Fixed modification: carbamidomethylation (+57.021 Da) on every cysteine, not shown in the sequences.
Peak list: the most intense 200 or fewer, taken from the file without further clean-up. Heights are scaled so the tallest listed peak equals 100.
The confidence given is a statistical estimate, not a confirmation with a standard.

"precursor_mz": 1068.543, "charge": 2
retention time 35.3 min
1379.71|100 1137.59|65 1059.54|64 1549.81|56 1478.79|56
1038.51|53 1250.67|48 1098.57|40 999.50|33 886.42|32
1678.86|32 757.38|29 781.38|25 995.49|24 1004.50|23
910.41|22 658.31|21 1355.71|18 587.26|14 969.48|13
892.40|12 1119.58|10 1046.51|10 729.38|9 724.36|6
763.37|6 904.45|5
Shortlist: {"KAEEEAVEIVKEGFETAEK": 0.99}
Modified residues: none
Elemental formula: C93H150N22O35
Backbone bonds with an ion: 13 of 18
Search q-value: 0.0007
Precursor neutral mass: 2135.071 Da
Residues whose order the peaks leave open: A2-E3, F14-E18
Fragment annotation: b5 = 587.26, b6 = 658.31, y6 = 724.36, a7 = 729.38, b7 = 757.38, y7-H2O = 763.37, y7 = 781.38, b8 = 886.42, y8-H2O = 892.40, y16²⁺ = 904.45, y8 = 910.41, b18²⁺ = 995.49, b9 = 999.50, y18²⁺ = 1004.50, y9 = 1038.51, prec-H2O²⁺ = 1059.54, b10 = 1098.57, y10-H2O = 1119.58, y10 = 1137.59, y11 = 1250.67, b12 = 1355.71, y12 = 1379.71, y13 = 1478.79, y14 = 1549.81, y15 = 1678.86

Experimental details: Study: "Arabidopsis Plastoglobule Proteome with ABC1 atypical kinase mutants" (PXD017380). Organism(s): Arabidopsis thaliana. Sample conditions: strain: Col-0; time: 2.5 weeks growth; medium: soil, 16 hour photoperiod. Digestion enzyme: trypsin. Spectrometer: Q Exactive.